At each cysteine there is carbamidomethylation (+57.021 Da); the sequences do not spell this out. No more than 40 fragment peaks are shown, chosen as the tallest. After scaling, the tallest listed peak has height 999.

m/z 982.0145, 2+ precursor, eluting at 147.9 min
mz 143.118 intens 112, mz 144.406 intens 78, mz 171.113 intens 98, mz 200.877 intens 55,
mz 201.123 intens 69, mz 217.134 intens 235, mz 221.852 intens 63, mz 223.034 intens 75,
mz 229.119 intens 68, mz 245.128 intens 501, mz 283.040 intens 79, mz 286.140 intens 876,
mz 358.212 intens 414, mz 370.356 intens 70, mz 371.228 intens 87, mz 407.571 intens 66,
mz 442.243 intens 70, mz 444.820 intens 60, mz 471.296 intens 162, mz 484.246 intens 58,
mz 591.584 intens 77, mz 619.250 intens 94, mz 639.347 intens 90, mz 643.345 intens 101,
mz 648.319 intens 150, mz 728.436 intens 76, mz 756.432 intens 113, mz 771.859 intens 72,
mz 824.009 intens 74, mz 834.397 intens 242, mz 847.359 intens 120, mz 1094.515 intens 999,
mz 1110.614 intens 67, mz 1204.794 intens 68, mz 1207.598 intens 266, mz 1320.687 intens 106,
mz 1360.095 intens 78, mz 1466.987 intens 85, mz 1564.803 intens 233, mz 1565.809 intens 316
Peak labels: 1094.52 is y9, 286.14 is b3, 245.13 is int(PF), 358.21 is int(LPF), 1565.81 is y13 isotope, 1207.60 is y10, 834.40 is y7, 217.13 is int(PF-CO), 1564.80 is y13, 471.30 is int(LPFI), 648.32 is y6, 756.43 is b7, 143.12 is a2, 1320.69 is y11, 643.35 is b6, 171.11 is b2, 619.25 is int(PYWGD), 728.44 is a7, 201.12 is int(DL-CO), 229.12 is int(DL)
Best candidate: VADLPFILPYWGDIDTK (99%)
PTMs: none
Calculated mass: 1962.0139 Da
Precursor error: +0.3 ppm
Matched intensity: 78%
Bonds covered: 8 of 16
Protein match: Isoamyl acetate-hydrolyzing esterase 1 homolog (IAH1, A0A671YQR7)
Position in protein: 217-233
Precursor neutral mass: 1962.014 Da
Order not shown by the fragments: V1-A2, P5-F6, P9-Y10, G12-K17

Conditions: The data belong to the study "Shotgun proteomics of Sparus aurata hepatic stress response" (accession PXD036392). This sample is of Sparus aurata origin. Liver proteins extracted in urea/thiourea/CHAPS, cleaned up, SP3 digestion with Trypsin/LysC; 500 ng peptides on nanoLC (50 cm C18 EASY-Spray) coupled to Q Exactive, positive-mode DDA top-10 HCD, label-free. Digestion protease: trypsin. Instrument | Q Exactive.